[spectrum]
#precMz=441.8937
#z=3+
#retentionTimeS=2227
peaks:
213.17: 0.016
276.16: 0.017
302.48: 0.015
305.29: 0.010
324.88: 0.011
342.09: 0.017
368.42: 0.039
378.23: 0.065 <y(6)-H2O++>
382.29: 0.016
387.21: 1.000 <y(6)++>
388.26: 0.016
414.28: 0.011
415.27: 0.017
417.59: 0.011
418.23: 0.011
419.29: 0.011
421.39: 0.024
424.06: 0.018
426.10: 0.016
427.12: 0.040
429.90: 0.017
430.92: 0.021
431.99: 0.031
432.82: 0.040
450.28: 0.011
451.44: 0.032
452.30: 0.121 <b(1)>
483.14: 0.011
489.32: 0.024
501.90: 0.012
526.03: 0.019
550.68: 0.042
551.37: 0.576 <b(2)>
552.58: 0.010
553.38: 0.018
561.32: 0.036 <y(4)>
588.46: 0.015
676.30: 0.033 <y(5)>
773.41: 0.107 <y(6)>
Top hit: (+304.21)-FVPDEC(+57.02)PR, 0.99
Formula: C52[13C]7H91N13[15N]2O17S
Precursor mass error: -1.6 ppm
Share of listed intensity explained: 76%
Bonds covered: 4 of 7
Protein match: Peptidyl-prolyl cis-trans isomerase FKBP9 (FKBP9, O95302)
Taxon: Homo sapiens
Order taken from the database: E5-R8

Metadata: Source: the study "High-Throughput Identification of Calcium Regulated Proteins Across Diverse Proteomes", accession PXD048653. Sample origin: Homo sapiens. Conditions of this sample: strain: HEK293T; material: cell lysate, soluble fraction after heating; treatment: thermal gradient 42-62 °C (PISA); fraction: 2. Proteolytic enzyme: trypsin. Measured on Orbitrap Eclipse (CID). The fragment scans are low resolution (about ±0.5 m/z).